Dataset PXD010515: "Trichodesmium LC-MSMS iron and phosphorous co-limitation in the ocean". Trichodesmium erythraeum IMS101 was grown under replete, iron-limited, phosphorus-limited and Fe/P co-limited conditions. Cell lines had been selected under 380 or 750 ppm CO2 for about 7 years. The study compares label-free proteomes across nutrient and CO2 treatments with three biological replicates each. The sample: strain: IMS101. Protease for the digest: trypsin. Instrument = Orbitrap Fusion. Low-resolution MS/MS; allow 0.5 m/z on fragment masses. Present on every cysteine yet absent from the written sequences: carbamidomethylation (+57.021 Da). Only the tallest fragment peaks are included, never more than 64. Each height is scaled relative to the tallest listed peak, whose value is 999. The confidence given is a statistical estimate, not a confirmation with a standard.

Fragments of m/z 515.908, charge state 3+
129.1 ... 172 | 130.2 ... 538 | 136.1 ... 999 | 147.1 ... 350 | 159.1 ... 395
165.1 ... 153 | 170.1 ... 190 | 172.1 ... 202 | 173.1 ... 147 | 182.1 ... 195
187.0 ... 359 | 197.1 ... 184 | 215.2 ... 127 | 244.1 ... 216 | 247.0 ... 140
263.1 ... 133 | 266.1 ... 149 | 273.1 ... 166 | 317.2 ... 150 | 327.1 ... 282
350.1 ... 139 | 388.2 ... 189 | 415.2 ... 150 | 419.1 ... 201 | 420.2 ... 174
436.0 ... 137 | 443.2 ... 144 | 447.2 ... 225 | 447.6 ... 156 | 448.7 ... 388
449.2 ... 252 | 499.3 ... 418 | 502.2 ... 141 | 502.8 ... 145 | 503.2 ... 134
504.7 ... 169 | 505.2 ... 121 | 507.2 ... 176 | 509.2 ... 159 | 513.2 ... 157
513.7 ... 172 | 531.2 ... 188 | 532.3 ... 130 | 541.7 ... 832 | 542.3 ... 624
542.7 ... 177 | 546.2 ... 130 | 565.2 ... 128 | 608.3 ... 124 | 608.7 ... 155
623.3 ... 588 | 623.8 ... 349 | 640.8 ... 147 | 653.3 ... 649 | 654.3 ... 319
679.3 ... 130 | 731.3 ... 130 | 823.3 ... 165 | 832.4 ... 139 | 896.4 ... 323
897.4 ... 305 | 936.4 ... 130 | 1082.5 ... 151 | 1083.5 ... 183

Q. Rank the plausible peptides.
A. GGGEYGEGWHQAGIK, probability 0.99

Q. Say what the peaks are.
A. [(147.1, "y1"), (317.2, "y3"), (388.2, "y4"), (653.3, "y6"), (327.1, "y6^2"), (896.4, "y8"), (448.7, "y8^2"), (513.7, "y9^2"), (1082.5, "y10"), (541.7, "y10^2"), (623.3, "y11^2"), (172.1, "b3"), (447.2, "b9^2"), (129.1, "y1-H2O"), (499.3, "y5-NH3"), (273.1, "a4"), (136.1, "imm. Y"), (159.1, "imm. W"), (654.3, "y6 13C")]

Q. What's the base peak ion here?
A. That peak, m/z 136.1, is imm. Y: the immonium ion of tyrosine.

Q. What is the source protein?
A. prolyl oligopeptidase (Tery_3157, Q10ZN9), residues 503 to 517.

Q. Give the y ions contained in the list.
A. y1, y3, y4, y6, y8, y9, y10 and y11.

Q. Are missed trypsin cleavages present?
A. No missed sites.